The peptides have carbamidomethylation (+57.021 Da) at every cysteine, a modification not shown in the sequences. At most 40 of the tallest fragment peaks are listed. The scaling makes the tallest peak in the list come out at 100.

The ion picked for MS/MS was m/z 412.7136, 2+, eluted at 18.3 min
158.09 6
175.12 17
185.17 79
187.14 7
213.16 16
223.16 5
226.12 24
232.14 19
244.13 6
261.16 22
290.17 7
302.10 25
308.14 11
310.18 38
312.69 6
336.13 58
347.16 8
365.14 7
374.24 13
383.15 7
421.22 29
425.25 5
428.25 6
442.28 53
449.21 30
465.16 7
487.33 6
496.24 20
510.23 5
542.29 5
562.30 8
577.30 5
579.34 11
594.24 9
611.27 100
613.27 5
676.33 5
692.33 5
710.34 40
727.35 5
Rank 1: MNHPGLR
Chance of being right: 0.85
Other possibilities: anything else (confidence 0.15)
Mods: none
Chemical formula: C34H57N13O9S
Monoisotopic mass: 823.4123 Da
Error: +0.4 ppm
Bonds covered: 3 of 6
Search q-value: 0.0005
Taxon: Aquifex aeolicus
Measured neutral mass: 823.413 Da
Identified fragments: y1 175.12 | y4 442.28 | y5 579.34 | y5²⁺ 290.17 | b3 383.15 | y1-NH3 158.09 | y4-NH3 425.25 | y5-NH3 562.30 | b3-H2O 365.14

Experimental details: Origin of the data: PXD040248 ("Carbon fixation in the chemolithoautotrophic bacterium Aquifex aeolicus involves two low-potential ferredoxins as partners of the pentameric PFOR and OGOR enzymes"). The sample originates from Aquifex aeolicus. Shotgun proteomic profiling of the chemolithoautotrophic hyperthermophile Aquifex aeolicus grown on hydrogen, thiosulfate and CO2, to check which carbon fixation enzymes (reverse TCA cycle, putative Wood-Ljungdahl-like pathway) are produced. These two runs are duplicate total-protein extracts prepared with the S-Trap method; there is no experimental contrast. The sample: strain: VF5; material: cells; medium: SME mineral medium with thiosulfate under H2/CO2; time: late exponential phase; extract: total protein extract (5% SDS), S-Trap digestion. The sample was digested using trypsin. These are HCD spectra acquired on Q Exactive.